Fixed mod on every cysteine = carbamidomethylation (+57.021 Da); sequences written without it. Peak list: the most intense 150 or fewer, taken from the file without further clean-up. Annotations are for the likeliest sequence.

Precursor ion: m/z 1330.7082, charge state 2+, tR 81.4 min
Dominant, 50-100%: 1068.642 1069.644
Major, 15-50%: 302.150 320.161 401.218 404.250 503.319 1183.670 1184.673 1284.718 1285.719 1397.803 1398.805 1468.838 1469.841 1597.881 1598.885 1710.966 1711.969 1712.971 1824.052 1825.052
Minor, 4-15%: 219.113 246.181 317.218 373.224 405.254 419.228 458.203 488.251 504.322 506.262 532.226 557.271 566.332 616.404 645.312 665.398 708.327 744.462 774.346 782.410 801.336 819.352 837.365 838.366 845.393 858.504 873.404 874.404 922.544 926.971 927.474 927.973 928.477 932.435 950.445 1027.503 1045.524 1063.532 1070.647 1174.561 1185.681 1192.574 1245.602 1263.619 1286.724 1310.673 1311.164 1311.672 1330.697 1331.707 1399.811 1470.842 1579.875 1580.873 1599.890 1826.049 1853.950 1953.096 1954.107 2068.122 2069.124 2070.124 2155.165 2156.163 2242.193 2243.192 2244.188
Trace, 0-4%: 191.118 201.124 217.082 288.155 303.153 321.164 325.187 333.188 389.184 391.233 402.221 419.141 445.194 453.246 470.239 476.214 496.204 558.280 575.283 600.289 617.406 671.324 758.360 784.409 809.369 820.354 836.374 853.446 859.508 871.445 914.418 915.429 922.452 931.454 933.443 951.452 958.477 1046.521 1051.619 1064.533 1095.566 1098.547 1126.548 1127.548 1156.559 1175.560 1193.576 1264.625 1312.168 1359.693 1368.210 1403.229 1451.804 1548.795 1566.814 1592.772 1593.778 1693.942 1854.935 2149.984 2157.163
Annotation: {"246.181": "y2 +VK", "317.218": "y3 +A", "404.250": "y4 +S", "503.319": "y5 +V", "616.404": "y6 +I", "744.462": "y7 +Q", "858.504": "y8 +N", "1068.642": "y10 +PL", "1183.670": "y11 +D", "1284.718": "y12 +T", "1397.803": "y13 +L", "1468.838": "y14 +A", "1597.881": "y15 +E", "1710.966": "y16 +L", "1824.052": "y17 +I", "1953.096": "y18 +E", "2068.122": "y19 +N(+0.98)", "2155.165": "y20 +S", "2242.193": "y21 +S", "219.113": "b2 +AF", "320.161": "b3 +T", "419.228": "b4 +V", "506.262": "b5 +S", "708.327": "b7 +SN(+0.98)", "837.365": "b8 +E", "950.445": "b9 +I", "1063.532": "b10 +L", "1192.574": "b11 +E", "1263.619": "b12 +A", "1592.772": "b15 +LTD", "1051.619": "y10-NH3", "1451.804": "y14-NH3", "1579.875": "y15-H2O", "1693.942": "y16-NH3", "302.150": "b3-H2O", "401.218": "b4-H2O", "488.251": "b5-H2O", "575.283": "b6-H2O", "819.352": "b8-H2O", "932.435": "b9-H2O", "1045.524": "b10-H2O", "1174.561": "b11-H2O", "1245.602": "b12-H2O", "191.118": "a2", "391.233": "a4", "809.369": "a8", "922.452": "a9", "201.124": "internal-TV", "217.082": "internal-TD", "288.155": "internal-TVS", "325.187": "internal-PLN", "419.141": "internal-SSN(+0.98)E", "445.194": "internal-SN(+0.98)EI", "453.246": "internal-PLNQ", "566.332": "internal-PLNQI", "665.398": "internal-PLNQIV", "303.153": "b3-H2O isotope", "321.164": "b3 isotope", "402.221": "b4-H2O isotope", "405.254": "y4 isotope", "504.322": "y5 isotope", "617.406": "y6 isotope", "820.354": "b8-H2O isotope", "838.366": "b8 isotope", "859.508": "y8 isotope", "933.443": "b9-H2O isotope", "951.452": "b9 isotope", "1046.521": "b10-H2O isotope", "1064.533": "b10 isotope", "1069.644": "y10 isotope", "1070.647": "y10 2nd isotope", "1175.560": "b11-H2O isotope", "1184.673": "y11 isotope", "1185.681": "y11 2nd isotope", "1193.576": "b11 isotope", "1264.625": "b12 isotope", "1285.719": "y12 isotope", "1286.724": "y12 2nd isotope", "1398.805": "y13 isotope", "1399.811": "y13 2nd isotope", "1469.841": "y14 isotope", "1470.842": "y14 2nd isotope", "1580.873": "y15-H2O isotope", "1593.778": "b15 isotope", "1598.885": "y15 isotope", "1599.890": "y15 2nd isotope", "1711.969": "y16 isotope", "1712.971": "y16 2nd isotope", "1825.052": "y17 isotope", "1826.049": "y17 2nd isotope", "1954.107": "y18 isotope", "2069.124": "y19 isotope", "2070.124": "y19 2nd isotope", "2156.163": "y20 isotope", "2157.163": "y20 2nd isotope", "2243.192": "y21 isotope", "2244.188": "y21 2nd isotope"}
First choice: AFTVSSN(+0.98)EILEALTDPLNQIVSAVK
Certainty: 0.99
Formula: C118H194N28O41
Matched intensity: 84%
Backbone bonds with an ion: 21 of 24
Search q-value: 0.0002
Protein match: Cell shape-determining protein MreB (mreB, Q0KFF6)
Residues: 249-273

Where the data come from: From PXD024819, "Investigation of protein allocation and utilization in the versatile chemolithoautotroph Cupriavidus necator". The sample originates from Cupriavidus necator H16. The sample: strain: H16 (DSM 428); genome: GCA_000009285.2; material: whole cells; setting: chemostat steady state; medium: minimal medium, ammonium limitation (fructose carbon source); dilution rate: 0.25 per hour. Peptides were generated by digestion with trypsin. Which instrument and fragmentation? Q Exactive HF and HCD.